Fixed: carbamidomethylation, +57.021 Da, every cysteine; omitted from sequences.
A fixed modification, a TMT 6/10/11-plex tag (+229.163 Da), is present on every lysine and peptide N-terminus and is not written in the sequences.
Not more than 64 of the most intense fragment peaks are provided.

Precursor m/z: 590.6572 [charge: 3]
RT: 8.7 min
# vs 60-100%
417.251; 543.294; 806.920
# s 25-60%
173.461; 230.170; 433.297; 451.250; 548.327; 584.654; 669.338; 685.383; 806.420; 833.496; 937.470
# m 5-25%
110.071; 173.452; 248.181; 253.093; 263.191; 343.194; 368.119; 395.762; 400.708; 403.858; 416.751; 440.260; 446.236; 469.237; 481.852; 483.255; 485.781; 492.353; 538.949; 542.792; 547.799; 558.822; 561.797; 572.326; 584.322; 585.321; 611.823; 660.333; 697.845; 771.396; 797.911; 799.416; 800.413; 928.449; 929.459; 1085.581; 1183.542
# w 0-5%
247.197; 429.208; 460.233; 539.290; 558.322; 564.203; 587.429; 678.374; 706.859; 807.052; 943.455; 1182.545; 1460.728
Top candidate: KMDHDHDGK [confident, 99%]
Modified residues: only the fixed ones
Monoisotopic mass: 1768.9499 Da
Matched intensity: 59%
Protein match: Calaxin (CLXN, Q9HAE3)
Protein positions: 156-164
Stretches of unproven order: M2-D3
Matched peaks:
  433.297 y2 +GK
  548.327 y3 +D
  685.383 y4 +H
  343.194 y4++
  800.413 y5 +D
  400.708 y5++
  937.470 y6 +H
  469.237 y6++
  1183.542 y8 +MD
  587.429 b1 +K
  833.496 b3 +MD
  417.251 b3++
  485.781 b4++ +H
  1085.581 b5 +D
  543.294 b5++
  611.823 b6++ +H
  669.338 b7++ +D
  697.845 b8++ +G
  460.233 y6-H2O++
  660.333 b7-H2O++
  584.654 prec-H2O+++
  253.093 int DH
  368.119 int DHD
  110.071 immonium H
  230.170 cleaved tag

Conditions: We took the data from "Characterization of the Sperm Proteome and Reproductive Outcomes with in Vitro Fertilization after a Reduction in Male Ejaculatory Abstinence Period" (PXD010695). The sample material stems from Homo sapiens. Sperm proteins digested with trypsin; label-free LC-MS/MS proteomics and analysis of lysine modifications (trimethyl, butyryl, propionyl, malonyl). The sample: material: sperm from semen; clinical group: normal. Enzyme: trypsin. The spectra come from Orbitrap Fusion, and fragmentation was by HCD.